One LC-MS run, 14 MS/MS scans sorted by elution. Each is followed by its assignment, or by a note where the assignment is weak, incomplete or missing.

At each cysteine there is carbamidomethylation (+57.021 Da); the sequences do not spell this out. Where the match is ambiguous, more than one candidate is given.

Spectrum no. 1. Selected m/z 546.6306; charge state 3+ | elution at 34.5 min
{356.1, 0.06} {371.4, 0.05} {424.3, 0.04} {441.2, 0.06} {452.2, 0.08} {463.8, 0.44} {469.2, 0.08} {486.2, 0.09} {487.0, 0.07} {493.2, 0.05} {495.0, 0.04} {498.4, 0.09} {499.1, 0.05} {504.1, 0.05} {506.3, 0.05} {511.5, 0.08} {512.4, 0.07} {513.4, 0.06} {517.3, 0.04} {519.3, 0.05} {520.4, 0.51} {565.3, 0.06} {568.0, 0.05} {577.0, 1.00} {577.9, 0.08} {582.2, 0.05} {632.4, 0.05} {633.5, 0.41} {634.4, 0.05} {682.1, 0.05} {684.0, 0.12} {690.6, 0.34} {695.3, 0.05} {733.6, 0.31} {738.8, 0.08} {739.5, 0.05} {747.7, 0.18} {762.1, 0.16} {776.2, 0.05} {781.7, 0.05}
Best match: SGNNLLLGQHATERK
How sure: 98%
Intensity explained: 61%
Peak assignments: 577.0 = y10 2+, 520.4 = y9 2+, 463.8 = y8 2+, 633.5 = y11 2+, 690.6 = y12 2+, 747.7 = y13 2+, 486.2 = b5, 498.4 = b14 3+, 511.5 = y9-H2O 2+, 469.2 = b5-NH3

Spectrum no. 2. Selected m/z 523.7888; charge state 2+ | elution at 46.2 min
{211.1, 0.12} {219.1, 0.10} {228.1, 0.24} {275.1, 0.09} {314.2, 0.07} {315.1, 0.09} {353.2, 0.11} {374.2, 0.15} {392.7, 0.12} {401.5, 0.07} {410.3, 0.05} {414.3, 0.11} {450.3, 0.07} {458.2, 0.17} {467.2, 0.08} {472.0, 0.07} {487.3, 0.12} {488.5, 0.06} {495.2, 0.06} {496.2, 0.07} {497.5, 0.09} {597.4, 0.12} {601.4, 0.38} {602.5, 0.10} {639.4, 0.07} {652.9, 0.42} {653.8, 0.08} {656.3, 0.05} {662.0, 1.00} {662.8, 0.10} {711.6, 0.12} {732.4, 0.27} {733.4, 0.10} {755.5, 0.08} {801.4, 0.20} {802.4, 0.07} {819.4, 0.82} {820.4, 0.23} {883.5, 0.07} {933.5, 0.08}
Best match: LNSMNLVQK
How sure: 99%
Intensity explained: 54%
Peak assignments: 819.4 = y7, 601.4 = y5, 732.4 = y6, 228.1 = b2, 820.4 = y7 isotope, 801.4 = y7-H2O, 458.2 = y8-H2O 2+, 374.2 = y3, 211.1 = b2-NH3, 487.3 = y4, 733.4 = y6 isotope, 602.5 = y5 isotope, 275.1 = y2, 315.1 = b3, 933.5 = y8, 467.2 = y8 2+, 755.5 = b7-NH3, 883.5 = b8-NH3, 410.3 = y7 2+, 656.3 = b6-NH3

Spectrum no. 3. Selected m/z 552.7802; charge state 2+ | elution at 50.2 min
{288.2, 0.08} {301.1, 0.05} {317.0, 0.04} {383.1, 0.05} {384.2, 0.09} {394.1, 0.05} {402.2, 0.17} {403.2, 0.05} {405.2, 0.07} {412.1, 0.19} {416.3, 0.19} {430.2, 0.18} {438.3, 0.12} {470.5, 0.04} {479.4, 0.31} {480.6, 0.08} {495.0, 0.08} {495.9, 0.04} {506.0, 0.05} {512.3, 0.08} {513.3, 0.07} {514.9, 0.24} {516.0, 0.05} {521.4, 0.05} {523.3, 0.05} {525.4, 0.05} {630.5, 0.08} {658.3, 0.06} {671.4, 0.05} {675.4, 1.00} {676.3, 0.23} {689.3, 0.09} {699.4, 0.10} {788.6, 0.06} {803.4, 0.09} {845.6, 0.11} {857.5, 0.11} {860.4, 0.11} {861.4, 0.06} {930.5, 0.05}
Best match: GSDGIQMQIR
How sure: 90%
Intensity explained: 49%
Peak assignments: 675.4 = y5, 676.3 = y5 isotope, 416.3 = y3, 430.2 = b5, 402.2 = a5, 845.6 = y7, 689.3 = b7, 288.2 = y2, 788.6 = y6, 658.3 = y5-NH3, 930.5 = b9, 671.4 = b7-H2O, 317.0 = b4

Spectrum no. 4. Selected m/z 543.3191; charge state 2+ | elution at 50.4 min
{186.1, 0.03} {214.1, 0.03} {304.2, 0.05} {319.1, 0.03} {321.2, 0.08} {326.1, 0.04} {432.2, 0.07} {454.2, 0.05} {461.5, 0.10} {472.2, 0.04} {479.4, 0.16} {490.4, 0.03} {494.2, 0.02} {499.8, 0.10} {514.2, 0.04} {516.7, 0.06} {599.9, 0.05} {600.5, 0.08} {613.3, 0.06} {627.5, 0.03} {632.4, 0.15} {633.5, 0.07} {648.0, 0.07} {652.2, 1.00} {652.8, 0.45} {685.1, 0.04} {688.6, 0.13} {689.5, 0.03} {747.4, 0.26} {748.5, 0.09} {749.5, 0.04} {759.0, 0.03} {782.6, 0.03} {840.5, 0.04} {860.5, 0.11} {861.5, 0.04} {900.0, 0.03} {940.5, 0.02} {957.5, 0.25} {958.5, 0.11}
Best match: KPLDSIISGR
How sure: 98%
Intensity explained: 37%
Peak assignments: 747.4 = y7, 957.5 = y9, 479.4 = y9 2+, 632.4 = y6, 958.5 = y9 isotope, 860.5 = y8, 748.5 = y7 isotope, 321.2 = b3-H2O, 432.2 = y4, 633.5 = y6 isotope, 454.2 = b4, 861.5 = y8 isotope, 319.1 = y3, 214.1 = y2-H2O, 940.5 = y9-NH3

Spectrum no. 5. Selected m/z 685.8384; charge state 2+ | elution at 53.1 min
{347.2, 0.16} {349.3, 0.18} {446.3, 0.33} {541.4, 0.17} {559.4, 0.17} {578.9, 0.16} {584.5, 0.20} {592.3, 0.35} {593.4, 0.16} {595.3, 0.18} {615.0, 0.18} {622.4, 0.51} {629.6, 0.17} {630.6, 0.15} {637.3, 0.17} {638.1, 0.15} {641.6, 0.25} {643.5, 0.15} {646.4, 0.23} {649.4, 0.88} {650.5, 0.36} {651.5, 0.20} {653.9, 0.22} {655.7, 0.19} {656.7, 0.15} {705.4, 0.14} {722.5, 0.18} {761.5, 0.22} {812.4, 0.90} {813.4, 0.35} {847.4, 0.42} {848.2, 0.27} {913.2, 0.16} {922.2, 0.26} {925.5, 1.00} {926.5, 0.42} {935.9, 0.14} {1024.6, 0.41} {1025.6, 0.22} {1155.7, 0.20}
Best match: no confident match

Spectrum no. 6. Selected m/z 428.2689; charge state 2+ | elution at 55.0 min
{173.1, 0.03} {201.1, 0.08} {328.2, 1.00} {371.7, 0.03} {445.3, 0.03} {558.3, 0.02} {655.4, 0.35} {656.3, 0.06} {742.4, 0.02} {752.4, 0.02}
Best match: ISPLANLK
How sure: 95%
Intensity explained: 99%
Peak assignments: 328.2 = y6 2+, 655.4 = y6, 201.1 = b2, 656.3 = y6 isotope, 173.1 = a2, 371.7 = y7 2+, 445.3 = y4, 742.4 = y7, 558.3 = y5

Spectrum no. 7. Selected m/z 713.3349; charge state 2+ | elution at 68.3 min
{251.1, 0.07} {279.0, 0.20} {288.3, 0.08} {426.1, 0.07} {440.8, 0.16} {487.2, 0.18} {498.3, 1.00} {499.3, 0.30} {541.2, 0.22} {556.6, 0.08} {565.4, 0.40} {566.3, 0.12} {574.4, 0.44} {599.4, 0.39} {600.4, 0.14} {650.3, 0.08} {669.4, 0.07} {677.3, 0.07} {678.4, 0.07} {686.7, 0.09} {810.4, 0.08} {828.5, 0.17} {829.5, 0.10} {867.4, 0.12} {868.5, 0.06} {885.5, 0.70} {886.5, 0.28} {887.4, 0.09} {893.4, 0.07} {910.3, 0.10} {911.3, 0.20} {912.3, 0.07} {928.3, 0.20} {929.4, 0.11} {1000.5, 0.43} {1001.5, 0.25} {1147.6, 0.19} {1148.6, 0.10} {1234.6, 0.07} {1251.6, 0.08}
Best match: no reliable match

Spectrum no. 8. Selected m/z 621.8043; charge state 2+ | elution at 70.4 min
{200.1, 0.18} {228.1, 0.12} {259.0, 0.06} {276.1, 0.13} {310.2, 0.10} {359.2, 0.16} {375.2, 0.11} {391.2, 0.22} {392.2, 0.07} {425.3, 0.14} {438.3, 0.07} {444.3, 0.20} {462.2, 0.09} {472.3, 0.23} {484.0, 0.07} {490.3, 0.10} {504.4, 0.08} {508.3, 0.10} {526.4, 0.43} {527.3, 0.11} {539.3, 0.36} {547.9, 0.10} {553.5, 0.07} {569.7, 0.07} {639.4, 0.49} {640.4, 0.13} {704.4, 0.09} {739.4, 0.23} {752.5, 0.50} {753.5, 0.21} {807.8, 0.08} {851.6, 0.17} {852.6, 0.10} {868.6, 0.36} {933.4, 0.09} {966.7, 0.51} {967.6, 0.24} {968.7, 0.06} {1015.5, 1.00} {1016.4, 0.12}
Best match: NIFEEATQYK
How sure: 95%
Intensity explained: 39%
Peak assignments: 1015.5 = y8, 868.6 = y7, 539.3 = y4, 739.4 = y6, 200.1 = a2, 228.1 = b2, 1016.4 = y8 isotope, 375.2 = b3, 310.2 = y2, 508.3 = y8 2+, 933.4 = b8, 704.4 = b6, 504.4 = b4, 438.3 = y3

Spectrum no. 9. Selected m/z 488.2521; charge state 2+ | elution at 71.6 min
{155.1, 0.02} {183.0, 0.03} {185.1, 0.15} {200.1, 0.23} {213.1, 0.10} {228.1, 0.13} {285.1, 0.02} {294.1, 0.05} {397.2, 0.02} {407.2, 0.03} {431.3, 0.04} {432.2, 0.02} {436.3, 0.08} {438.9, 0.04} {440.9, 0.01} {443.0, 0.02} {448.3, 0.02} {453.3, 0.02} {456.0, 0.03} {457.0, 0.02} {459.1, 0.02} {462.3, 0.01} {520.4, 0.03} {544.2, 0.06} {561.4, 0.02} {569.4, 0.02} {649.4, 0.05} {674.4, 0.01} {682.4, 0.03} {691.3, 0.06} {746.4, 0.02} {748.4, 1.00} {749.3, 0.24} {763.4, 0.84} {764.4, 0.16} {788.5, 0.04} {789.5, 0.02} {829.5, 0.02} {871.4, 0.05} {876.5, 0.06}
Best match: NIGFFYSK
How sure: 95%
Intensity explained: 47%
Peak assignments: 748.4 = y6, 749.3 = y6 isotope, 200.1 = a2, 228.1 = b2, 691.3 = y5, 544.2 = y4, 431.3 = y7 2+, 561.4 = b5-H2O

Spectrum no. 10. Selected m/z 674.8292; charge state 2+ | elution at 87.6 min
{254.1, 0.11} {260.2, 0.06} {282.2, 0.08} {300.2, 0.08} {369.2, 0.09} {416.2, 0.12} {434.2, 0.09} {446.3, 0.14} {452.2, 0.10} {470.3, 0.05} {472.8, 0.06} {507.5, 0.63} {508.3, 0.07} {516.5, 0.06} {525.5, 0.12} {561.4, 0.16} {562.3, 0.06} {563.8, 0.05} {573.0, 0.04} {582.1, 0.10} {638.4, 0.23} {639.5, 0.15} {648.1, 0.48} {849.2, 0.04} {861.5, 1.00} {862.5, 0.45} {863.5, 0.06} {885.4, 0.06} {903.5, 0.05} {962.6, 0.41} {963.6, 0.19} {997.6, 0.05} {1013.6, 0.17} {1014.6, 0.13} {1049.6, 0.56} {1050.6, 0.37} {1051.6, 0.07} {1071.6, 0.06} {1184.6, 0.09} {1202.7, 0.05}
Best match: EGISTWNDWIK
How sure: 99%
Intensity explained: 62%
Peak assignments: 861.5 = y6, 1049.6 = y8, 862.5 = y6 isotope, 962.6 = y7, 1050.6 = y8 isotope, 963.6 = y7 isotope, 561.4 = y4, 446.3 = y3, 525.5 = y8 2+, 582.1 = y9 2+, 1184.6 = b10-H2O, 369.2 = b4-H2O, 282.2 = b3-H2O, 300.2 = b3, 562.3 = y4 isotope, 1071.6 = b9-H2O, 516.5 = y8-H2O 2+, 260.2 = y2, 472.8 = y7-H2O 2+, 885.4 = b8-H2O, 470.3 = b5-H2O, 903.5 = b8, 573.0 = y9-H2O 2+

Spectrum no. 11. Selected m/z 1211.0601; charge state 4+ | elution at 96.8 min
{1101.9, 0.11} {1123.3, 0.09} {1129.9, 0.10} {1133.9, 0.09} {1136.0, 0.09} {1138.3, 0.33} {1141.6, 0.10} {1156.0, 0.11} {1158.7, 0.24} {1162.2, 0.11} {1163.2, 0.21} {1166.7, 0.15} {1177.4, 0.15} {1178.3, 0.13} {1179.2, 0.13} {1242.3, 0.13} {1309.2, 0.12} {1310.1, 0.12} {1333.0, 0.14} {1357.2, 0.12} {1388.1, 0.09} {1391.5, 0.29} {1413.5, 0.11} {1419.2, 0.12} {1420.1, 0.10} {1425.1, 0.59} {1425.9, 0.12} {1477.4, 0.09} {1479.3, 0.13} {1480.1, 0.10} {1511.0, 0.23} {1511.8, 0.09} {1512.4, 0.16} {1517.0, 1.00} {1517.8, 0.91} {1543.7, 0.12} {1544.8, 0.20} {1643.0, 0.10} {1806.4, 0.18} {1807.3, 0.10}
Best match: no peptide assigned

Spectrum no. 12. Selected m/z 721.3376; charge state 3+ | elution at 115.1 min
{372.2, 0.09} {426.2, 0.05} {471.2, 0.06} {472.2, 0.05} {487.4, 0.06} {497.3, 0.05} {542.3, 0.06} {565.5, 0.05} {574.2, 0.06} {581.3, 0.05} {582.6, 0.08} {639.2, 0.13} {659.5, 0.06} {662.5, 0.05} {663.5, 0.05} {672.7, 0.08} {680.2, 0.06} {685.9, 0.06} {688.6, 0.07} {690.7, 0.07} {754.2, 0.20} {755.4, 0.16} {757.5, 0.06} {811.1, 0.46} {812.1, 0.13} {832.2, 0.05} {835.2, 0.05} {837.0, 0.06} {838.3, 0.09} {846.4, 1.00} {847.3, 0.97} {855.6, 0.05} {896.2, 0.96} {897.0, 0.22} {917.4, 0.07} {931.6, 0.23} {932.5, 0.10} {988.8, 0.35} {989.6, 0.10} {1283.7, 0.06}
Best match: unidentified

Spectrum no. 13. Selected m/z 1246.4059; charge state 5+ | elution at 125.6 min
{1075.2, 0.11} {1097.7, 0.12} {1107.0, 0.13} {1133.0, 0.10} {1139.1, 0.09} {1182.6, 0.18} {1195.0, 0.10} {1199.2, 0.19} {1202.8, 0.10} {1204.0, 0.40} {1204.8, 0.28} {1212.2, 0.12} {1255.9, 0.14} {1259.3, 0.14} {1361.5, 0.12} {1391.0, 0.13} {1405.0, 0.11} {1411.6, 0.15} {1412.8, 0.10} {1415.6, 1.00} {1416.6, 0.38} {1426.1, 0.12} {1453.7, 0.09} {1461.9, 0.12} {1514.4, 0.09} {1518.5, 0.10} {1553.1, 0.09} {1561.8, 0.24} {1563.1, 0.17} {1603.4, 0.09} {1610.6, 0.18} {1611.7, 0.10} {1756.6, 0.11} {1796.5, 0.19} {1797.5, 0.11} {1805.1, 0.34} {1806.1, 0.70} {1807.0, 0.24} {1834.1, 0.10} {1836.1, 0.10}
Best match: unassigned

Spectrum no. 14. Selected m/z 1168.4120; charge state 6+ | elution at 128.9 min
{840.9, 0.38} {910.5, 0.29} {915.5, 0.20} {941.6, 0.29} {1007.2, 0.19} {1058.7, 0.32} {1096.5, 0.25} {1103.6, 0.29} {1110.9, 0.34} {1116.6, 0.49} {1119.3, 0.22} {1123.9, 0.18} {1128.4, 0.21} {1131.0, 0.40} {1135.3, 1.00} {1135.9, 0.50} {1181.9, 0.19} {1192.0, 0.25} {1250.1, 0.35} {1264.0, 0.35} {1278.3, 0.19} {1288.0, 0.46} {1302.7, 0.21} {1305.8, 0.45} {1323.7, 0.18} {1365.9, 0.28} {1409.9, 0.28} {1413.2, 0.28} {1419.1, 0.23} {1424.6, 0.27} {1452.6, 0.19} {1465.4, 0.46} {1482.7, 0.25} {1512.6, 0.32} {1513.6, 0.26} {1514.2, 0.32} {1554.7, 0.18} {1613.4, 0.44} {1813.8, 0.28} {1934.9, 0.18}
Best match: no reliable match

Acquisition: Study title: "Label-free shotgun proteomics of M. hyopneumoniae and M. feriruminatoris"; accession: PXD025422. The study covers Mesomycoplasma hyopneumoniae 232 and Mycoplasma feriruminatoris. Washed cell pellets lysed in urea or SDS (FASP) buffer, reduced, alkylated, digested with Lys-C then trypsin, C18 desalted; nanoLC C18 120 min gradient on LTQ-Orbitrap Velos Pro, positive DDA top-20 CID. Recorded for this sample: strain: 232; material: cells; medium: Hayflick medium without glucose with 0.5% sodium pyruvate; time: 48 h growth. Protease for the digest: trypsin. Fragmentation by CID; spectra measured on LTQ Orbitrap Velos. Fragment tolerance: 0.5 m/z.